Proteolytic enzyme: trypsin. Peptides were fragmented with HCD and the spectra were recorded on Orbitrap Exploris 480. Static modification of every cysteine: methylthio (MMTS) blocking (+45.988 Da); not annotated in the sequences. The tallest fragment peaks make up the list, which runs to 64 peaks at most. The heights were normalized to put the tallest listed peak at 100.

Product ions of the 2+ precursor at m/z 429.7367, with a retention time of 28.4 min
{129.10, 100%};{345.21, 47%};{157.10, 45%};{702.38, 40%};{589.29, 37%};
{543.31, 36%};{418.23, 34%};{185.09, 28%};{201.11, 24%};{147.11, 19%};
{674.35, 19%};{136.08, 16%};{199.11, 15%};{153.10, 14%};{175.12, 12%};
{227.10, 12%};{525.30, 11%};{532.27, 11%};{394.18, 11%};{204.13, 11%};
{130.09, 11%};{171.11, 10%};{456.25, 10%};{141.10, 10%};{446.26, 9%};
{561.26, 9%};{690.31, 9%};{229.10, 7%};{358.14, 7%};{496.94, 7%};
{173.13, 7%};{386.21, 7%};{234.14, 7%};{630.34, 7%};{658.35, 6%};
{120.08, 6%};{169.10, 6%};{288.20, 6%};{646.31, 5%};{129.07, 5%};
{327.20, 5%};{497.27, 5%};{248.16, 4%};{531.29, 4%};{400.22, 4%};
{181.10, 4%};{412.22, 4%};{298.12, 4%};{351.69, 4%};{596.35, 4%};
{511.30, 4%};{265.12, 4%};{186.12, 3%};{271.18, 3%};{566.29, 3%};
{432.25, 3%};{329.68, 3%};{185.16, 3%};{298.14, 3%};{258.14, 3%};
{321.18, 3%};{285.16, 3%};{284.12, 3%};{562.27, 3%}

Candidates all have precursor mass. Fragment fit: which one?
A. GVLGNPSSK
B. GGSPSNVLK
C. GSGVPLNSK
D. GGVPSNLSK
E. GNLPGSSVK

Candidate A.

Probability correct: 99%
Peaks accounted for: 129.10 a_2; 130.09 y_1-NH3; 147.11 y_1; 157.10 b_2; 171.11 LG internal; 185.09 PS internal; 201.11 y_4-NH3(2+); 234.14 y_2; 285.16 LGN internal; 321.18 y_3; 327.20 b_4; 351.69 y_7(2+); 400.22 y_4-H2O; 418.23 y_4; 532.27 y_5; 589.29 y_6; 702.38 y_7